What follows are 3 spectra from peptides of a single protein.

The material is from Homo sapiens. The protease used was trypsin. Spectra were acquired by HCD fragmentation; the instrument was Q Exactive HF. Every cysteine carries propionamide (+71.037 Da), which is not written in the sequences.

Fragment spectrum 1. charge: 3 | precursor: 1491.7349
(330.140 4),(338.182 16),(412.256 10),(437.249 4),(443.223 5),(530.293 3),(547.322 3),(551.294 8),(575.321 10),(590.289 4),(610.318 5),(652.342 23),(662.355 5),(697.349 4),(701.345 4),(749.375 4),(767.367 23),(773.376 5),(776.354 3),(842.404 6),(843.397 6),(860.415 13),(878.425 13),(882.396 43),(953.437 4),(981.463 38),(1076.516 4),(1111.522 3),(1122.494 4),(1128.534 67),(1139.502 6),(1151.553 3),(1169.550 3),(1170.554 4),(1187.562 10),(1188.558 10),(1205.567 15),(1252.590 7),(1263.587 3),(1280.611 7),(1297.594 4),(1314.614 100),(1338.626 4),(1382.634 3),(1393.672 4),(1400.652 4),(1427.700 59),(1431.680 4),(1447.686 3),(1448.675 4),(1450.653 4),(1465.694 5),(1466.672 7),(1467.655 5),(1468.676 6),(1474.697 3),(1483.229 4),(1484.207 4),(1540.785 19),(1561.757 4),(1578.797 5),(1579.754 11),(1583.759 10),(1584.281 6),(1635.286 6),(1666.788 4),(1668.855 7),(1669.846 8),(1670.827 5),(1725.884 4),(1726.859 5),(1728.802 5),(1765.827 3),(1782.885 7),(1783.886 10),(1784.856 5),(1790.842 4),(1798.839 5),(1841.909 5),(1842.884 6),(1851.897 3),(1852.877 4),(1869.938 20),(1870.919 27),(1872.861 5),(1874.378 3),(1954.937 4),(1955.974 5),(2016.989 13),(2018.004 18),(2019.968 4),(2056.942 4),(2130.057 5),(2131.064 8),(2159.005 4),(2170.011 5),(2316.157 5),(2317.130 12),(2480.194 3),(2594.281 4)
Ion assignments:
- internal SQN, 330.140
- y2, 338.182
- b4, 412.256
- y3, 437.249
- internal SNQI, 443.223
- a5, 547.322
- y4, 551.294
- b5, 575.321
- y5, 652.342
- b6, 662.355
- b7, 749.375
- y6, 767.367
- b8-H2O, 860.415
- b8, 878.425
- y7, 882.396
- y8, 981.463
- b10, 1076.516
- y9-NH3, 1111.522
- y9, 1128.534
- b11-H2O, 1187.562
- b11-NH3, 1188.558
- b11, 1205.567
- y10-NH3, 1297.594
- y10, 1314.614
- y11, 1427.700
- b13-H2O, 1447.686
- b13-NH3, 1448.675
- b13, 1465.694
- y12, 1540.785
- b14-NH3, 1561.757
- y13, 1668.855
- y13 M+1, 1669.846
- y14, 1782.885
- y14 M+1, 1783.886
- y15-H2O, 1851.897
- y15-NH3, 1852.877
- y15, 1869.938
- y16, 2016.989
- y16 M+1, 2018.004
- y17, 2130.057
- y17 M+1, 2131.064
- y19, 2316.157
Top candidate: GLQLYSSEPTEPYLSSQNYGELFSNQIIWFVDDTNVYR (90%)

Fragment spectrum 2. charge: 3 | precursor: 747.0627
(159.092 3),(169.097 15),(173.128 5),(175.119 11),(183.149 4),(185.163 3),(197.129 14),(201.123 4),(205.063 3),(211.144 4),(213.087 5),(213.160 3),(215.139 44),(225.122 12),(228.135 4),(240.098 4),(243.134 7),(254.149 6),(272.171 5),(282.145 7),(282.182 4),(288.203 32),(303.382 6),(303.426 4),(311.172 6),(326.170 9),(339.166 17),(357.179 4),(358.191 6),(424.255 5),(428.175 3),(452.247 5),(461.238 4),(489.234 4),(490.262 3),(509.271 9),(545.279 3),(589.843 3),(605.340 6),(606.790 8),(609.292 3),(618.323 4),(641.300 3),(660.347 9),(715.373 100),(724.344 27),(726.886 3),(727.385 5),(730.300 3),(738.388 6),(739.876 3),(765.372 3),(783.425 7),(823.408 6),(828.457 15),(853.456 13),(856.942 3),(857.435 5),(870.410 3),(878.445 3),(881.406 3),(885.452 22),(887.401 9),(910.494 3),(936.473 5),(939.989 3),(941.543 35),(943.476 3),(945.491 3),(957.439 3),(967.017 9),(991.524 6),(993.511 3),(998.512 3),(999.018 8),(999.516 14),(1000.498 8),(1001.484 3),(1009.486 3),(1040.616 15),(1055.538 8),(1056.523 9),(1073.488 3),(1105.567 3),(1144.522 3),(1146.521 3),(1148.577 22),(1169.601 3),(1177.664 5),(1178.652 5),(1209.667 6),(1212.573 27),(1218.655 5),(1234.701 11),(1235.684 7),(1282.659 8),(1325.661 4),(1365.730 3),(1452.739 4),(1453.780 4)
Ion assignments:
- internal LS-CO, 173.128
- y1, 175.119
- internal IP-CO, 183.149
- internal VL-CO, 185.163
- internal LS, 201.123
- internal GM(ox), 205.063
- internal IP, 211.144
- internal VL, 213.160
- a2, 215.139
- b2-H2O, 225.122
- internal LGG, 228.135
- b2, 243.134
- b3-H2O, 282.145
- y2, 288.203
- b4-H2O, 339.166
- b4, 357.179
- y6(2+), 358.191
- internal PQSD, 428.175
- b5-H2O, 452.247
- y4, 490.262
- b6-H2O, 509.271
- y5, 618.323
- y6, 715.373
- y13(2+), 726.886
- y13(2+) M+1, 727.385
- y14(2+), 783.425
- y7, 828.457
- y16-CH4SO(2+), 853.456
- y15(2+), 856.942
- y16(2+), 885.452
- y8, 941.543
- y19-CH4SO(2+), 967.017
- y19(2+), 999.018
- y19(2+) M+1, 999.516
- y9, 1040.616
- y10, 1177.664
- y11, 1234.701
- y12, 1365.730
Top candidate: ELGGLGM(ox)LSMGHVLIPQSDLR (99%)

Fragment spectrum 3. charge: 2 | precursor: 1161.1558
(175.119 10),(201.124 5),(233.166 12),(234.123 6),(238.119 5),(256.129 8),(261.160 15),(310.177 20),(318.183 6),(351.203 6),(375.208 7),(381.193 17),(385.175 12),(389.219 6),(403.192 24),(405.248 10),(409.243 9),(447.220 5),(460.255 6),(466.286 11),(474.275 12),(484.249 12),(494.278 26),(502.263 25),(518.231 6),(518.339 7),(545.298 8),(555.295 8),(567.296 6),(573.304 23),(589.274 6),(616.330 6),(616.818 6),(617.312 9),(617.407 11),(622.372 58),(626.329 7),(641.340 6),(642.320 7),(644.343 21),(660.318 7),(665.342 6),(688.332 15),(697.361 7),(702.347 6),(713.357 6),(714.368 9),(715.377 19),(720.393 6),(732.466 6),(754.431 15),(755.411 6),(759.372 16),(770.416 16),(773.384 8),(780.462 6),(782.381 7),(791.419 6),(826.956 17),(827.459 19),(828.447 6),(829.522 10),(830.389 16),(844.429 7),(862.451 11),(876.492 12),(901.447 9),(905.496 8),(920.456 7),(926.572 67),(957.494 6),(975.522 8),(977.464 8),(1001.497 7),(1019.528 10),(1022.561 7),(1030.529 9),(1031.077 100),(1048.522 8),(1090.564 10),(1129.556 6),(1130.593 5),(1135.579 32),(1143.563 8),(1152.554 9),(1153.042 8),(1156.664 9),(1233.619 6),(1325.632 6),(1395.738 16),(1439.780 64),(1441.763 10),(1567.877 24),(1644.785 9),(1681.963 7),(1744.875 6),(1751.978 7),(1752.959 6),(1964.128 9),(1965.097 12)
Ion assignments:
- a2, 233.166
- b2, 261.160
- y2, 310.177
- internal PPW, 381.193
- internal PADT, 385.175
- internal PPPL, 405.248
- y3, 409.243
- internal PPWI, 494.278
- internal PPPLL, 518.339
- internal PPPLLV, 617.407
- internal PPWIK, 622.372
- b5, 641.340
- y13(2+), 720.393
- y6, 732.466
- b6, 754.431
- y7, 829.522
- y8, 926.572
- y18-NH3(2+), 1022.561
- y18(2+), 1031.077
- y10, 1156.664
- b12, 1395.738
- y13, 1439.780
- y14, 1567.877
Top candidate: LFPPWIKPADTEPPPLLVYK (99%)

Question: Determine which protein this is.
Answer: Pre-mRNA-processing-splicing factor 8 (PRPF8, Q6P2Q9).